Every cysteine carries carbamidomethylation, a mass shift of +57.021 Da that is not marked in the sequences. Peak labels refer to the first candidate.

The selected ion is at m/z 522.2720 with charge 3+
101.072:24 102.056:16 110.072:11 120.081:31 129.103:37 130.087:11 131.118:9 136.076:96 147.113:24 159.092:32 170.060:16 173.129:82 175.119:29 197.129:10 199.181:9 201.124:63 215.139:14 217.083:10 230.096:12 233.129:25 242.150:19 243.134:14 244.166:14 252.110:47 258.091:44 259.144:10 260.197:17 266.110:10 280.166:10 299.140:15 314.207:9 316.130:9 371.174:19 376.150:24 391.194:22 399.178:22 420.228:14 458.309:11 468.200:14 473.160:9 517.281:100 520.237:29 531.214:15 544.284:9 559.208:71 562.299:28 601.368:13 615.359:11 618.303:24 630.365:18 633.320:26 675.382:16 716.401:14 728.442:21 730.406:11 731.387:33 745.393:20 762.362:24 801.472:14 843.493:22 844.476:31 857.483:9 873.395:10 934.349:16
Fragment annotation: y1 +R (175.119) | y3 +SE (391.194) | y4 +E (520.237) | y5 +L (633.320) | y6 +E (762.362) | b5 (562.299) | b6 +I (675.382) | y4-NH3(2+) (252.110) | y7-NH3 (873.395) | b5-H2O (544.284) | imm Q (101.072) | imm E (102.056) | imm F (120.081)
Candidates:
1. KAQSFIQELESER (99%)
Calculated monoisotopic mass: 1563.7893 Da
Precursor mass error: +3.1 ppm
Bond coverage: 7 of 12
From protein: Gelsolin-like protein 1 isoform X1 (LOC116300252, A0A6P8IE70)
Residues: 220-232
Observed mass: 1563.794 Da
Cleavage: one end was not made by the enzyme
Stretches of unproven order: K1-F5, S11-E12

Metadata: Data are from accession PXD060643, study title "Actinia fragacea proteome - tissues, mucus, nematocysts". Source species: Actinia fragacea. Sample details: extract: SDT buffer protein extract, trypsin digest. The proteins underwent trypsin digestion. The fragmentation method was HCD, and the measurements were made on Q Exactive HF.